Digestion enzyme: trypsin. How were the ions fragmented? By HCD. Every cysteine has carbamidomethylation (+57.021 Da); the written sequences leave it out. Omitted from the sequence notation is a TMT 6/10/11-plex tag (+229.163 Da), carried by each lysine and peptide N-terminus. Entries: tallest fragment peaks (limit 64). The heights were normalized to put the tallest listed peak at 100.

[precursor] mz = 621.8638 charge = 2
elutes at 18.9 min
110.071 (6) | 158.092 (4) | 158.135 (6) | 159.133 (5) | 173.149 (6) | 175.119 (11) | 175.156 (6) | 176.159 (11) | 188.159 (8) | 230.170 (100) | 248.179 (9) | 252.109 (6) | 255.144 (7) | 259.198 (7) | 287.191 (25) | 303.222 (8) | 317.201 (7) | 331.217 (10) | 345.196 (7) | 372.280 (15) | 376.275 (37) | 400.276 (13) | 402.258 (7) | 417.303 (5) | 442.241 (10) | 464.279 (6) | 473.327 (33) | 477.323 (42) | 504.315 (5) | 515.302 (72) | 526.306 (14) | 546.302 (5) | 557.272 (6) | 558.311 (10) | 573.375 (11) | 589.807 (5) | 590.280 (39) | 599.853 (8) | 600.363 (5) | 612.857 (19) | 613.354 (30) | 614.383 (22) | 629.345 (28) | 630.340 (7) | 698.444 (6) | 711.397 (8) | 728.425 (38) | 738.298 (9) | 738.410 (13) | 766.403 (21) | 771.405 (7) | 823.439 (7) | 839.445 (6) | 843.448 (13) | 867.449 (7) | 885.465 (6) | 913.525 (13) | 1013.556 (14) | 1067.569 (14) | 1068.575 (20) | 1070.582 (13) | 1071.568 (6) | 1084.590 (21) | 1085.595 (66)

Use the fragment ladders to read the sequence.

The precursor ion (m/z 621.8638, charge 2+) has a neutral mass of 1241.713 Da.

Reading from the C-terminal end, the y series starts at water plus a proton (19.018):
y1 376.275: +357.257 = K(+229.16)
y2 477.323: +101.048 = T
y3 614.383: +137.060 = H
y4 728.425: +114.042 = N
y5 843.448: +115.023 = D
Subtract the last y ion from the whole peptide (MH+): 399.27 = a gap that could be A + V, or G + L/I, after taking off the terminal +229.16

b-ion ladder, read starting at the N-terminus, from a single proton (1.007):
b1 287.191: +286.184 = G with the terminal +229.16
b2 400.276: +113.085 = L/I
b3 515.302: +115.026 = D
b4 629.345: +114.043 = N
b5 766.403: +137.058 = H
b6 867.449: +101.046 = T
Taking water and the last b ion from MH+ leaves 357.26 = K(+229.16)

We match the spectrum to GIDNHTK, calculated mass 1241.713 Da. The mass differences alone cannot distinguish L from I.

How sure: almost certain
Labelled peaks: 230.17 [cleaved tag]; 515.30 [b3]; 477.32 [y2]; 728.43 [y4]; 376.28 [y1]; 613.35 [precursor-NH3++]; 629.35 [b4]; 287.19 [b1]; 614.38 [y3]; 766.40 [b5]; 612.86 [precursor-H2O++]; 372.28 [a2]; 843.45 [y5]; 738.41 [a5]; 400.28 [b2]; 711.40 [y4-NH3]; 259.20 [a1]; 867.45 [b6]; 110.07 [immonium H]